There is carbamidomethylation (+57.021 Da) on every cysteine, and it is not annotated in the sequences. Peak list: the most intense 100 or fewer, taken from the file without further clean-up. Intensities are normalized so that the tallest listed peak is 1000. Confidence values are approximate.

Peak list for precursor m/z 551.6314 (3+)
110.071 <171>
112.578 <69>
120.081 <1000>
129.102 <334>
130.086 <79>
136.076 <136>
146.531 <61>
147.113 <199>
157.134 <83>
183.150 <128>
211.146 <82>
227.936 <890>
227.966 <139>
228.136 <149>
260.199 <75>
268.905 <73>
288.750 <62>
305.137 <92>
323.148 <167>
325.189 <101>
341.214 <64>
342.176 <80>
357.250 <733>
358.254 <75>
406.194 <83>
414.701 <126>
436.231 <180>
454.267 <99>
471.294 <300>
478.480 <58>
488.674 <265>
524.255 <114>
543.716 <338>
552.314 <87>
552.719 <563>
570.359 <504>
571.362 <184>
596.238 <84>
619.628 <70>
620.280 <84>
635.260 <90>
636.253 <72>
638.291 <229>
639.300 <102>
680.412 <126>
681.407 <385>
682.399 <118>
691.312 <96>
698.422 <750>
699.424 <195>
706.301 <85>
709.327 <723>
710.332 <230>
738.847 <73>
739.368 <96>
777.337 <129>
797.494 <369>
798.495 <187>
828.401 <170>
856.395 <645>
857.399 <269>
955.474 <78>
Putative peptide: GQHLSDAFVQVNPLK, 0.99
Modified residues: none | Theoretical neutral mass: 1651.8682 Da | Matched intensity: 66% | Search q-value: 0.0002 | Observed mass: 1651.872 Da | Order taken from the database: G1-H3, S5-D6
Labelled peaks: 110.071 = immonium H, 120.081 = immonium F, 129.102 = y1-H2O, 130.086 = y1-NH3, 147.113 = y1, 183.150 = int. PL-CO, 211.146 = int. PL, 228.136 = int. VQ, 260.199 = y2, 305.137 = b3-H2O, 323.148 = b3, 325.189 = int. NPL, 342.176 = int. QVN, 357.250 = y3, 358.254 = y3 13C, 436.231 = b4, 454.267 = y4-NH3, 471.294 = y4, 570.359 = y5, 571.362 = y5 13C, 620.280 = b6-H2O, 638.291 = b6, 639.300 = b6 13C, 691.312 = b7-H2O, 698.422 = y6, 699.424 = y6 13C, 709.327 = b7, 710.332 = b7 13C, 797.494 = y7, 798.495 = y7 13C, 828.401 = a8, 856.395 = b8, 857.399 = b8 13C, 955.474 = b9

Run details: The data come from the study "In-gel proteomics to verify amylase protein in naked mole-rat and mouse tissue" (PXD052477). The study's record names Mus musculus and Heterocephalus glaber. Recorded for this sample: extract: in-gel tryptic digest. enzyme=trypsin. Mass spectrometer Orbitrap Exploris 480, fragmentation HCD.